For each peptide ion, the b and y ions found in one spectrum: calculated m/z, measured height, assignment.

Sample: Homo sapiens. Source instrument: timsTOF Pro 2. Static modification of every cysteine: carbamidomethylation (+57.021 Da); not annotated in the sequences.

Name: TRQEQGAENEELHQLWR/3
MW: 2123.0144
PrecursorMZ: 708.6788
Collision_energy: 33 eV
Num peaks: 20
361.198 26 y2
370.204 29 y5^2
474.282 99 y3
507.734 35 b9^2
515.257 28 b4
572.255 34 b10^2
602.341 27 y4
612.810 48 y9^2
636.776 100 b11^2
643.316 36 b5
739.400 12 y5
761.848 51 b13^2
771.374 66 b7
825.877 11 b14^2
852.484 47 y6
882.419 28 b15^2
900.417 13 b8
981.526 35 y7
1110.569 12 y8
1272.545 11 b11

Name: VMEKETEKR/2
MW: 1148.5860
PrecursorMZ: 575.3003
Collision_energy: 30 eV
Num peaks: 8
303.214 53 y2
432.257 100 y3
533.304 47 y4
662.347 100 y5
790.442 27 y6
847.387 55 b7
919.484 20 y7
1050.525 43 y8

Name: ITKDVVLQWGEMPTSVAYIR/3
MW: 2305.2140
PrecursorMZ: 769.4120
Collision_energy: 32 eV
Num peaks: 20
343.234 12 b3
453.756 100 y8^2
519.276 80 y9^2
542.313 29 b9^2
570.824 38 b10^2
635.346 26 b11^2
656.398 24 b6
700.866 63 b12^2
705.348 30 y12^2
708.404 75 y6
809.452 30 y7
825.919 27 y14^2
897.540 26 b8
906.504 98 y8
1097.072 14 y19^2
1140.641 44 b10
1166.587 29 y10
1223.609 26 y11
1269.684 12 b11
1400.724 13 b12

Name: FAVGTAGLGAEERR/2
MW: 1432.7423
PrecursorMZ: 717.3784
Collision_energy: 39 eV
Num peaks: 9
219.113 38 b2
331.220 90 y2
460.263 27 y3
717.364 66 y6
717.393 100 b8
845.452 23 b10
1059.554 72 y10
1116.576 24 y11
1259.638 45 b13

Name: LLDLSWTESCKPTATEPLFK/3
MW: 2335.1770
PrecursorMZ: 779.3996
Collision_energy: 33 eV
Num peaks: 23
227.175 84 b2
294.181 93 y2
342.202 79 b3
455.286 82 b4
502.277 38 y9^2
504.318 75 y4
542.318 43 b5
633.361 51 y5
646.339 36 y11^2
689.855 85 y12^2
728.398 69 b6
734.408 66 y6
754.377 16 y13^2
804.901 82 y14^2
897.940 38 y15^2
906.493 54 y8
941.456 100 y16^2
997.998 56 y17^2
1003.546 75 y9
1055.512 89 y18^2
1112.054 16 y19^2
1205.551 16 b10
1378.703 51 y12

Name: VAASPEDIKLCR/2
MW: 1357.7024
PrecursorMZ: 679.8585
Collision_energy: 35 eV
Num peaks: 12
329.182 55 b4
335.150 33 y2
448.234 45 y3
555.277 19 b6
576.329 55 y4
689.413 89 y5
804.440 41 y6
933.482 20 y7
1030.535 80 y8
1117.567 46 y9
1188.604 10 y10
1259.641 100 y11

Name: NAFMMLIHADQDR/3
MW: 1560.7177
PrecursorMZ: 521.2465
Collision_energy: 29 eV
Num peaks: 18
186.087 52 b2
290.146 25 y2
333.156 44 b3
371.167 82 y6^2
418.204 61 y3
427.709 5 y7^2
464.196 14 b4
484.251 36 y8^2
533.231 47 y4
549.772 12 y9^2
595.237 5 b5
604.269 73 y5
615.292 37 y10^2
724.345 27 y12^2
741.327 100 y6
854.411 14 y7
967.496 27 y8
1098.536 30 y9

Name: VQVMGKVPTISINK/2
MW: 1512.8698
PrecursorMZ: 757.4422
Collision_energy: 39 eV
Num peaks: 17
228.134 43 b2
327.203 43 b3
374.240 100 y3
458.243 88 b4
461.272 45 y4
515.265 86 b5
574.356 11 y5
643.360 73 b6
675.404 40 y6
742.428 99 b7
772.456 57 y7
871.525 27 y8
999.620 43 y9
1053.613 44 b10
1056.641 50 y10
1187.682 56 y11
1286.750 36 y12

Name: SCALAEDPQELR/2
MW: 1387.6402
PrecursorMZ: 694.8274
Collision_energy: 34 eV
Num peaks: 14
248.070 30 b2
288.203 32 y2
319.107 45 b3
417.246 5 y3
432.191 24 b4
503.228 12 b5
545.304 26 y4
642.357 100 y5
747.298 21 b7
757.384 27 y6
886.427 28 y7
957.464 42 y8
1070.548 37 y9
1141.585 32 y10

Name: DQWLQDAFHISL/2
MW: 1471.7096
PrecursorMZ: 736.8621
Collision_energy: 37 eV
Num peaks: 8
430.172 24 b3
469.277 95 y4
543.256 63 b4
687.382 56 y6
802.409 51 y7
1043.552 100 y9
1141.506 24 b9
1229.631 73 y10

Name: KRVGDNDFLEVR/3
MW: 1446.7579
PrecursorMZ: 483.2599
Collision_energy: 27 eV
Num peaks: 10
274.187 42 y2
384.272 56 b3
403.230 100 y3
441.293 63 b4
466.733 80 b8^2
516.314 57 y4
556.320 40 b5
663.382 76 y5
670.363 62 b6
892.452 12 y7

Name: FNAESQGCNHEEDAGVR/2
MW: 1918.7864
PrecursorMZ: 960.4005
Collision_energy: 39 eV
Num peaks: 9
402.246 82 y4
517.273 52 y5
646.315 20 y6
775.358 75 y7
912.417 100 y8
1008.384 43 b9
1026.460 52 y9
1518.555 82 b13
1589.592 17 b14